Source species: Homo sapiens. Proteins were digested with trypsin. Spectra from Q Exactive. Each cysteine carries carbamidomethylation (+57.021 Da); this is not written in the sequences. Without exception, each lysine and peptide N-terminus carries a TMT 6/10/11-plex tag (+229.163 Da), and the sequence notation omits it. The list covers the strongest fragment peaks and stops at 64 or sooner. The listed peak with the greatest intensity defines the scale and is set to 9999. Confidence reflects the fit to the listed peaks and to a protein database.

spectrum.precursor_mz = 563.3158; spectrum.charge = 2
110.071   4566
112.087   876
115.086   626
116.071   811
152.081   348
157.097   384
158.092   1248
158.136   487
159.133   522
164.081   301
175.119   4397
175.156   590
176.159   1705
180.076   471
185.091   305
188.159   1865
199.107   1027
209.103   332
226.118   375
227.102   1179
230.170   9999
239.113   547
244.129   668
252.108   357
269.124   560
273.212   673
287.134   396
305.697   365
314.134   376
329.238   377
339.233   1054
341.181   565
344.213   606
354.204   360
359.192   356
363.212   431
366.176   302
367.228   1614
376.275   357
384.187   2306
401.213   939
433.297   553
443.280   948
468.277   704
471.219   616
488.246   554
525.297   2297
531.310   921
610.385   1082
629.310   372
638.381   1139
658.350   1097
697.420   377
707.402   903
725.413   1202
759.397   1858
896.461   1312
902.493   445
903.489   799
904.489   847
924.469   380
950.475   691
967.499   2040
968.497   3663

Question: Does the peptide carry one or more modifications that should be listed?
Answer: No modification to report.

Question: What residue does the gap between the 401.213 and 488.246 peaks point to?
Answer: Gap: 87.033 | Match: serine (S) | Residue mass: 87.032

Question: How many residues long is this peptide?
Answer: Its length is 8 residues.

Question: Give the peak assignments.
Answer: 175.119: y1, 401.213: y3, 488.246: y4, 658.350: y6, 759.397: y7, 367.228: b1, 468.277: b2, 525.297: b3, 638.381: b4, 725.413: b5, 363.212: b5++, 158.092: y1-NH3, 287.134: y2-NH3, 384.187: y3-NH3, 471.219: y4-NH3, 707.402: b5-H2O, 354.204: b5-H2O++, 339.233: a1, 610.385: a4, 697.420: a5, 314.134: int SPE, 359.192: int TGIS, 110.071: Imm-H, 112.087: Imm-R-NH3, 230.170: cleaved tag

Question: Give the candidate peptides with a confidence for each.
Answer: HTGISPER - 0.99

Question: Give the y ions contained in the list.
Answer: y1, y3, y4, y6 and y7.

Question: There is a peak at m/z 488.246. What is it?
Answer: The signal at m/z 488.246 is annotated y4: the last 4 residues (SPER), charge 1+.